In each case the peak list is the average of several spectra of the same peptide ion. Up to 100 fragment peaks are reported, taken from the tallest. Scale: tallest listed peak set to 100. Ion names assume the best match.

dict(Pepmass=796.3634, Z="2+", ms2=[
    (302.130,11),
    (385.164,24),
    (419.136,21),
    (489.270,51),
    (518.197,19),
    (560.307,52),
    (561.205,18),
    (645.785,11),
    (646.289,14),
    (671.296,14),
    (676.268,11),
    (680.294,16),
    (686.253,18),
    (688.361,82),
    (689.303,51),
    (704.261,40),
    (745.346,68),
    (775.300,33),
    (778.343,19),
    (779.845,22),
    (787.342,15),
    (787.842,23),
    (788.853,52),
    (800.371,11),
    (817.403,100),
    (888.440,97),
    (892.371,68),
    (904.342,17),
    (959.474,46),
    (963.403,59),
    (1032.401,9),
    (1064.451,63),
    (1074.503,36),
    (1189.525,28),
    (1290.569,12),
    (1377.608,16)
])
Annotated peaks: y(7) at 817.403 | y(8) at 888.440 | y(6) at 688.361 | y(5) at 560.307 | y(4) at 489.270 | y(13)^2+ at 689.303 | y(9) at 959.474 | b(7) at 704.261 | y(10) at 1074.503 | b(8) at 775.300 | y(11) at 1189.525 | b(4)-18 at 385.164 | prec-17^2+ at 787.842 | internal STDD at 419.136 | b(5) at 518.197 | b(7)-18 at 686.253 | b(9) at 904.342 | y(13) at 1377.608 | y(13)-18^2+ at 680.294 | prec-18^2+ at 787.342 | y(12)^2+ isotope at 646.289 | y(12) at 1290.569 | y(7)-17 at 800.371 | b(3) at 302.130 | a(7) at 676.268 | y(12)^2+ at 645.785 | b(10) at 1032.401
Ranked matches:
- DVSTDDAAEQASNLR (99%)
Molecular formula: C62H102N20O29
Monoisotopic mass: 1590.7122 Da
Cleavages seen: 10 of 14
Order not fixed by the main ion series: D1-V2, S12-R15

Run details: The sample under study is from Zea mays. The data were collected using CID fragmentation.